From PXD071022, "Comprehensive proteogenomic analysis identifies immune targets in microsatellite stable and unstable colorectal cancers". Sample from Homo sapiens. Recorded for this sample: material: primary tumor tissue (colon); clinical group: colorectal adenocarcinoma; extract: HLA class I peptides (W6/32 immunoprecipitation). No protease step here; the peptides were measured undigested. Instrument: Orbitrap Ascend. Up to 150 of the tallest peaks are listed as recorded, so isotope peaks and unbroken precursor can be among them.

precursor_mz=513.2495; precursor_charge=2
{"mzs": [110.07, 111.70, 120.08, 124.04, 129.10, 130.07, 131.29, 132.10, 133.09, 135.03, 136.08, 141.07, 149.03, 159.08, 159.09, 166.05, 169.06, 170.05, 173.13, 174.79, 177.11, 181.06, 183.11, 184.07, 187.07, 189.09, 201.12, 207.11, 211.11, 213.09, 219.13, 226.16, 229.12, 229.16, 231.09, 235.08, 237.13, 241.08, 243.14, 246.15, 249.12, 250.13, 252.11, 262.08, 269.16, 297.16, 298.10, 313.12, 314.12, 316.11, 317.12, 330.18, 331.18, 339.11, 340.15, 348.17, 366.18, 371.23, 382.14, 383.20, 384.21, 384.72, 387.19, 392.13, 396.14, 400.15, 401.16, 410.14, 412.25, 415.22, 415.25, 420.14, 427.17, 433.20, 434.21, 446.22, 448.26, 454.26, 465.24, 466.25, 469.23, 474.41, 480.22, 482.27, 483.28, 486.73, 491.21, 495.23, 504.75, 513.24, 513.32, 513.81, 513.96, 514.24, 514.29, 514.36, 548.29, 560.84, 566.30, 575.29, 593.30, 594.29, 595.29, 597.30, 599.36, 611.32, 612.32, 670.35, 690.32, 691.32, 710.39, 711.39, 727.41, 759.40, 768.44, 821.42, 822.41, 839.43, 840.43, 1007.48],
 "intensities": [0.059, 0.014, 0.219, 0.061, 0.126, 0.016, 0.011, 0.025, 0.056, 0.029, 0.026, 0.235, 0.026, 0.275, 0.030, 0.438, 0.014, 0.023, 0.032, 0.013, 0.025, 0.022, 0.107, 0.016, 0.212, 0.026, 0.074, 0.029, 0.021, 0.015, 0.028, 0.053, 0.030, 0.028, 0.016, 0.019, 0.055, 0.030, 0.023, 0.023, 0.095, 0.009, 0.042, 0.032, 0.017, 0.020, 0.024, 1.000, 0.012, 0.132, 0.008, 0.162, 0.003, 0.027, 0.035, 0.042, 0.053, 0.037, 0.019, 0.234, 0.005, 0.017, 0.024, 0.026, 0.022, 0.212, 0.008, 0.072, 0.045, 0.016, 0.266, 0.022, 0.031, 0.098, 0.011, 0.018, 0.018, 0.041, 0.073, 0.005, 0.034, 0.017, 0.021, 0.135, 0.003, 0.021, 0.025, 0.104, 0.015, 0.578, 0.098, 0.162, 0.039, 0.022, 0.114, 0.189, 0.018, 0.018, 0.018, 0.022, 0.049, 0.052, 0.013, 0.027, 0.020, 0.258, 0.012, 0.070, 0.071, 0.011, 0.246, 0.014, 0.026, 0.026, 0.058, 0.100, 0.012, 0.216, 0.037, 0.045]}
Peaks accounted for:
- 110.07: imm. H
- 132.10: y1
- 159.08: a2
- 169.06: b2-H2O
- 187.07: b2
- 229.12: y2-NH3
- 246.15: y2
- 297.16: y5-H2O++
- 298.10: b3-H2O
- 316.11: b3
- 317.12: b3 M+1
- 366.18: y3-NH3
- 383.20: y3
- 384.21: y3 M+1
- 465.24: y4-NH3
- 466.25: y4-NH3 M+1
- 480.22: internal-EVHN
- 482.27: y4
- 483.28: y4 M+1
- 593.30: y5-H2O
- 594.29: y5-NH3
- 595.29: y5-NH3 M+1
- 611.32: y5
- 612.32: y5 M+1
- 710.39: y6
- 711.39: y6 M+1
- 821.42: y7-H2O
- 839.43: y7
- 840.43: y7 M+1
Possible peptides: {"GEEVEVHNL": "near certain, 99%"}
Modified residues: none
Elemental formula: C43H68N12O17
Precursor error: +1.9 ppm
Cleavages seen: 7 of 8
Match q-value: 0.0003
Protein: DNA damage-binding protein 1 (DDB1, Q16531)
Taxon: Homo sapiens
Measured neutral mass: 1024.484 Da